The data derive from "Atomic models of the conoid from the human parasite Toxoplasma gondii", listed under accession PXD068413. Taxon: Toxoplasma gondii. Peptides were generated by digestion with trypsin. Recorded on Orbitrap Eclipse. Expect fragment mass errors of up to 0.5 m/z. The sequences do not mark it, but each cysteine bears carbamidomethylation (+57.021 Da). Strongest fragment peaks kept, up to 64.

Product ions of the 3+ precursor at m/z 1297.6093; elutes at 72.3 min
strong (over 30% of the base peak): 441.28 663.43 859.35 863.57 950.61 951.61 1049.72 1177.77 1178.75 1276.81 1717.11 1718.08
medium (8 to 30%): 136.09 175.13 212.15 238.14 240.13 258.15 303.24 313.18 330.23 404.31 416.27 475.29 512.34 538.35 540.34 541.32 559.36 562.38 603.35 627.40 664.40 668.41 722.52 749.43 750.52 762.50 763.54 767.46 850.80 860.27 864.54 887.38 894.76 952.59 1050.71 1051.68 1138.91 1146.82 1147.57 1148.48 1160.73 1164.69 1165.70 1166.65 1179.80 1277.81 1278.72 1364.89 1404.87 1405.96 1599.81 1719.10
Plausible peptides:
* SAEQPNPYGGYPSSYPASYSAPSQQVQVSTVTSATGAR: 99%
Monoisotopic mass: 3889.8031 Da | Mass error: +0.8 ppm | From protein: Zinc finger (CCCH type) motif-containing protein (TGME49_268570, S8GIG3) | Location: 225-262 | Neutral mass: 3889.806 Da
Assignments: {"y10": 950.61, "y12": 1177.77, "y7": 663.43, "y17 isotope": 1718.08, "y17": 1717.11, "y10 isotope": 951.61, "y17++": 859.35, "y11": 1049.72, "y12 isotope": 1178.75, "y13": 1276.81, "y9": 863.57, "b11": 1164.69, "y11 isotope": 1050.71, "b11-NH3 or y23++": 1147.57, "y13 isotope": 1277.81, "y8": 762.50, "y6": 562.38, "y7 isotope": 664.40, "y14": 1404.87, "b11 isotope": 1165.70, "b4": 416.27, "y14 isotope": 1405.96, "y3": 303.24, "b6": 627.40, "y4": 404.31, "y9 isotope": 864.54, "Y immonium": 136.09, "y5": 475.29, "y8 isotope": 763.54, "y1": 175.13, "y18++": 894.76, "y12-NH3": 1160.73, "b8": 887.38}